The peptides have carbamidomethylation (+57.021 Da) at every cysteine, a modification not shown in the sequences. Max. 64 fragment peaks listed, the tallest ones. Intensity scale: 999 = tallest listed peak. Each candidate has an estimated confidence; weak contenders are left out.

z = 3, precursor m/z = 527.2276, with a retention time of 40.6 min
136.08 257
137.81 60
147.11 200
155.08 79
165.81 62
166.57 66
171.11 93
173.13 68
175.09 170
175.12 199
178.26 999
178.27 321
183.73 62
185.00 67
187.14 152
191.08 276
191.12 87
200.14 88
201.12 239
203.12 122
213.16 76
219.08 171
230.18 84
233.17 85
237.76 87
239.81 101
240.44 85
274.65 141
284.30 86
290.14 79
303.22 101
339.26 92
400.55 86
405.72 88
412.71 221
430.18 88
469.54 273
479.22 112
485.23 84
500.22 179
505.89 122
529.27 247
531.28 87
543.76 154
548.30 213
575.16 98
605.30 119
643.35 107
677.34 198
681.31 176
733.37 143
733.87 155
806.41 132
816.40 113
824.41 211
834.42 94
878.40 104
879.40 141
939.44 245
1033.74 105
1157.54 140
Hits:
* M[+15.9949]AGM[+15.9949]AFDFENMKR, probability 99%
PTMs: oxidation on M1 and oxidation on M4; Chemical formula: C66H102N18O21S3; Monoisotopic mass: 1578.6629 Da; Precursor error: -1.2 ppm; Explained intensity: 31%; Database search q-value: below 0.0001; Residues the ladder does not order: M1-A2, G3-M4, N10-M11
Fragment matches:
- 175.12: y1
- 303.22: y2
- 548.30: y4
- 274.65: y4(2+)
- 677.34: y5
- 824.41: y6
- 412.71: y6(2+)
- 939.44: y7
- 543.76: y8(2+)
- 1157.54: y9
- 681.31: y11(2+)
- 219.08: b2
- 531.28: y4-NH3
- 155.08: b2-CH4SO
- 430.18: b5-CH4SO
- 191.08: a2
- 505.89: precursor-CH4SO(3+)

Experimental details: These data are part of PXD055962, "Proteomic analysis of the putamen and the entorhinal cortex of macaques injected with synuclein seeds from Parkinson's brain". The sample was digested using trypsin. Instrument: Orbitrap Fusion Lumos; fragmentation: HCD.